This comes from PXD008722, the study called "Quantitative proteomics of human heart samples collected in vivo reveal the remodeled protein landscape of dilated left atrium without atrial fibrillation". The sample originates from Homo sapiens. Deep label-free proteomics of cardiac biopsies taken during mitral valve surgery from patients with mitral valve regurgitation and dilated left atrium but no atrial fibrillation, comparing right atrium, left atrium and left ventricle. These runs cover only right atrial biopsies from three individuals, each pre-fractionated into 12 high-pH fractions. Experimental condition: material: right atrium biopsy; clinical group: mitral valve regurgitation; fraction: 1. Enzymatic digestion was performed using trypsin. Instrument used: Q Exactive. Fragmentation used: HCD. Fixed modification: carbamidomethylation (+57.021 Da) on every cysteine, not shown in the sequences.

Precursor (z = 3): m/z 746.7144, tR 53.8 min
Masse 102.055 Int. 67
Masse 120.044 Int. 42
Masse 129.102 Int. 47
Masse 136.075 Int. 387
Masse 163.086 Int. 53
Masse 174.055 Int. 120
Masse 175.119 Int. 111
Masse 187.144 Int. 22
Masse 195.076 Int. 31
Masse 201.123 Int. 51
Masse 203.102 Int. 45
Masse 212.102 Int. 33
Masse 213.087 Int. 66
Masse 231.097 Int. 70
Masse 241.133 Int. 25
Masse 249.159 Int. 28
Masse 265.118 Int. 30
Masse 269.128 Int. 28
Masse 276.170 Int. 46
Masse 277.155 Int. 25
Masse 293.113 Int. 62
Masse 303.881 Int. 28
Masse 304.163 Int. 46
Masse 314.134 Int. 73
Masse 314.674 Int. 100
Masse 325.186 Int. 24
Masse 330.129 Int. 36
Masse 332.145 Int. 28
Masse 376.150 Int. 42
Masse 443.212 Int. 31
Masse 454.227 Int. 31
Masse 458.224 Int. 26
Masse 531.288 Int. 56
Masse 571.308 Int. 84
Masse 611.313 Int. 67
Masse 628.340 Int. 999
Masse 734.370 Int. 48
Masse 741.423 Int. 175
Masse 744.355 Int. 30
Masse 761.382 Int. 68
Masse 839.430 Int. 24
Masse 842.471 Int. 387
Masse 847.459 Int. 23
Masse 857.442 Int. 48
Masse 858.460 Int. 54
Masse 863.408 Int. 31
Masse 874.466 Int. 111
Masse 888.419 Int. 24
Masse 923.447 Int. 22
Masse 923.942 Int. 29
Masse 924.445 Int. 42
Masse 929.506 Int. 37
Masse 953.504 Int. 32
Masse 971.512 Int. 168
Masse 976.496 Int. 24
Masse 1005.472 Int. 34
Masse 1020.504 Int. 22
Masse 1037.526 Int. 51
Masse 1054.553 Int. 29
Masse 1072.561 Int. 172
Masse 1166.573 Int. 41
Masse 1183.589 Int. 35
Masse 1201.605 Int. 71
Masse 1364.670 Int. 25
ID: W[Trp->Kynurenin]LKDDVLYETETLPNLER
Chance of being right: 0.90
Modifications: oxidation to kynurenine on W1
Chemical formula: C100H156N24O34
Calculated monoisotopic mass: 2237.1216 Da
Precursor mass error: -0.1 ppm
Cleavages seen: 11 of 17
Protein's organism: Homo sapiens
Precursor neutral mass: 2237.121 Da
Annotation: 102.055 -> Imm-E; 136.075 -> Imm-Y; 163.086 -> a1; 175.119 -> y1; 203.102 -> ET-CO internal; 212.102 -> PN internal; 213.087 -> ET-H2O internal; 231.097 -> ET internal; 249.159 -> LY-CO internal; 265.118 -> YE-CO internal; 276.170 -> a2; 277.155 -> LY internal; 293.113 -> YE internal; 304.163 -> b2; 314.134 -> TET-H2O internal; 314.674 -> y5^2; 325.186 -> LPN internal; 330.129 -> DDV internal; 332.145 -> TET internal; 443.212 -> DDVL internal; 454.227 -> PNLE internal; 458.224 -> KDDV internal; 531.288 -> y4; 611.313 -> y5-NH3; 628.340 -> y5; 741.423 -> y6; 744.355 -> b6-NH3; 761.382 -> b6; 842.471 -> y7; 857.442 -> b7-NH3; 874.466 -> b7; 953.504 -> y8-H2O; 971.512 -> y8; 1020.504 -> b8-NH3; 1037.526 -> b8; 1054.553 -> y9-H2O; 1072.561 -> y9; 1166.573 -> b9; 1183.589 -> y10-H2O; 1201.605 -> y10; 1364.670 -> y11